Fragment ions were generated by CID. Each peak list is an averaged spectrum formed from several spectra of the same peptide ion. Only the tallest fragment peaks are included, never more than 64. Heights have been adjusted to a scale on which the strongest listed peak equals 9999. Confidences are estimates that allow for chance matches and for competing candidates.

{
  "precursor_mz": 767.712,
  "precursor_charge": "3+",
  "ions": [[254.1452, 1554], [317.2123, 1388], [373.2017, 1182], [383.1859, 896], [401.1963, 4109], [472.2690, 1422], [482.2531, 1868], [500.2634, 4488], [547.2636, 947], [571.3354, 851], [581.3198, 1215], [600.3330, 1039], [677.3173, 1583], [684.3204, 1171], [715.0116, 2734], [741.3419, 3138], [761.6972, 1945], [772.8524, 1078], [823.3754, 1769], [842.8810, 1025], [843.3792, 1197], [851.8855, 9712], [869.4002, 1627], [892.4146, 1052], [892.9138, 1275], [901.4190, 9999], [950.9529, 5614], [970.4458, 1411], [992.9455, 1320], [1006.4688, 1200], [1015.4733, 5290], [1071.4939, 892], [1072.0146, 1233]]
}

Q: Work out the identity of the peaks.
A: y3 (317.2123), y5 (547.2636), y6 (684.3204), y7 (741.3419), y8 (869.4002), y9 (970.4458), y10 (1071.4939), y14(2+) (772.8524), y15(2+) (823.3754), y16(2+) (851.8855), y17(2+) (901.4190), y18(2+) (950.9529), y19(2+) (1015.4733), y19(3+) (677.3173), y20(2+) (1072.0146), y20(3+) (715.0116), b4 (401.1963), b5 (500.2634), b19(2+) (992.9455), y16-H2O(2+) (842.8810), y16-NH3(2+) (843.3792), y17-H2O(2+) (892.4146), y17-NH3(2+) (892.9138), y19-H2O(2+) (1006.4688), b3-H2O (254.1452), b4-H2O (383.1859), b5-H2O (482.2531), b6-H2O (581.3198), a4 (373.2017), a5 (472.2690), precursor-H2O(3+) (761.6972)

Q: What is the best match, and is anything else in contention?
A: GTIEVVGTDKETTTQGHDDLGK
Certainty: 99%